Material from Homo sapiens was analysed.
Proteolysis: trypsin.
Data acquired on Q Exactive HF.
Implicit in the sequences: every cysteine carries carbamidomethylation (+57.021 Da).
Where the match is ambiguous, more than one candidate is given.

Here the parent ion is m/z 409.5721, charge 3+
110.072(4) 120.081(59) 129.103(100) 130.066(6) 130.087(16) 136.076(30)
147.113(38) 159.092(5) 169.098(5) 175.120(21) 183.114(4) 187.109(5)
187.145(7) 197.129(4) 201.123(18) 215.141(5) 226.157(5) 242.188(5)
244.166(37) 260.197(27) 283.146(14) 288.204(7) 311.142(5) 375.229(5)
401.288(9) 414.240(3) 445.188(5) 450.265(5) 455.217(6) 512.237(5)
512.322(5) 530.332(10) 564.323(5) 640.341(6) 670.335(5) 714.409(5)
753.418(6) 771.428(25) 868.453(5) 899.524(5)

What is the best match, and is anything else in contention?
VDLKGPEIDIK
Posterior probability: 0.99
Close rivals: none in contention

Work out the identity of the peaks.
129.103 is y_1-H2O | 130.087 is y_1-NH3 | 147.113 is y_1 | 187.109 is a_2 | 242.188 is y_2-H2O | 260.197 is y_2 | 375.229 is y_3 | 450.265 is y_8++ | 455.217 is PEID internal | 564.323 is y_10++ | 714.409 is y_6 | 753.418 is y_7-H2O | 771.428 is y_7 | 899.524 is y_8

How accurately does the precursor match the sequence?
Expected m/z 409.5712; deviation +2.2 ppm.

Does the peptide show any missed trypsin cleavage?
The missed-cleavage count is 1, with no cut after K4.

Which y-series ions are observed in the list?
y1, y2, y3, y6, y7, y8 and y10.